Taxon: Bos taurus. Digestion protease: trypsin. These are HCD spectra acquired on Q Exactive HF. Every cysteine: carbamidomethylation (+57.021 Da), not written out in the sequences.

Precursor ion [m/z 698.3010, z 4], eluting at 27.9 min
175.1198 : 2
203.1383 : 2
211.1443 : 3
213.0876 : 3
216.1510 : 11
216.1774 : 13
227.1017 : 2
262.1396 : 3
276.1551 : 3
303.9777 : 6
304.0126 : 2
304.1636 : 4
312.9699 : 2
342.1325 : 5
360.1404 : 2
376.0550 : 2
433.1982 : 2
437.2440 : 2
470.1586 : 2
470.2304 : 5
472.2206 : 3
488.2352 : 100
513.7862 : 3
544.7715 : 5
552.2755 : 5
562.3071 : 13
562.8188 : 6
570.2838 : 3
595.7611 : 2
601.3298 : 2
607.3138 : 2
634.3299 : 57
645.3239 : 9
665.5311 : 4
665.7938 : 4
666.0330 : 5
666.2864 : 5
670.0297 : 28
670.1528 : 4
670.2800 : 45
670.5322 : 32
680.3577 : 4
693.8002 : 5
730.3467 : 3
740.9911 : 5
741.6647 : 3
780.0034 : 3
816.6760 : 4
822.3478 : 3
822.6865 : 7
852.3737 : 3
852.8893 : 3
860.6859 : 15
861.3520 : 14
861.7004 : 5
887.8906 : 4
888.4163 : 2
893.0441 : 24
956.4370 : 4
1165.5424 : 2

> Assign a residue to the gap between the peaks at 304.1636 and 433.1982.
The difference is 129.0346, which corresponds to glutamate (E), residue mass 129.0426.

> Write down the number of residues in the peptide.
Residues: 23.

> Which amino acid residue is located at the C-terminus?
The residue is arginine (R).

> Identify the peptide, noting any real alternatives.
1. IPDEN[Deamidated]GHDHAEDQQDEQERIEER, 0.90

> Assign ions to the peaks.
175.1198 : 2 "y1"
203.1383 : 2 "?"
211.1443 : 3 "b2"
213.0876 : 3 "?"
216.1510 : 11 "?"
216.1774 : 13 "?"
227.1017 : 2 "?"
262.1396 : 3 "?"
276.1551 : 3 "?"
303.9777 : 6 "?"
304.0126 : 2 "?"
304.1636 : 4 "y2"
312.9699 : 2 "?"
342.1325 : 5 "?"
360.1404 : 2 "?"
376.0550 : 2 "?"
433.1982 : 2 "y3"
437.2440 : 2 "?"
470.1586 : 2 "?"
470.2304 : 5 "?"
472.2206 : 3 "?"
488.2352 : 100 "?"
513.7862 : 3 "?"
544.7715 : 5 "y8++"
552.2755 : 5 "?"
562.3071 : 13 "?"
562.8188 : 6 "?"
570.2838 : 3 "?"
595.7611 : 2 "?"
601.3298 : 2 "?"
607.3138 : 2 "?"
634.3299 : 57 "?"
645.3239 : 9 "?"
665.5311 : 4 "?"
665.7938 : 4 "?"
666.0330 : 5 "?"
666.2864 : 5 "?"
670.0297 : 28 "y22++++"
670.1528 : 4 "?"
670.2800 : 45 "y22++++ M+1"
670.5322 : 32 "y22++++ M+2"
680.3577 : 4 "?"
693.8002 : 5 "p-H2O++++"
730.3467 : 3 "y11++"
740.9911 : 5 "y18+++"
741.6647 : 3 "?"
780.0034 : 3 "?"
816.6760 : 4 "?"
822.3478 : 3 "y20+++"
822.6865 : 7 "y20+++ M+1"
852.3737 : 3 "y13++"
852.8893 : 3 "?"
860.6859 : 15 "y21+++"
861.3520 : 14 "b8-H2O"
861.7004 : 5 "?"
887.8906 : 4 "y14++"
888.4163 : 2 "?"
893.0441 : 24 "y22+++"
956.4370 : 4 "y15++"
1165.5424 : 2 "?"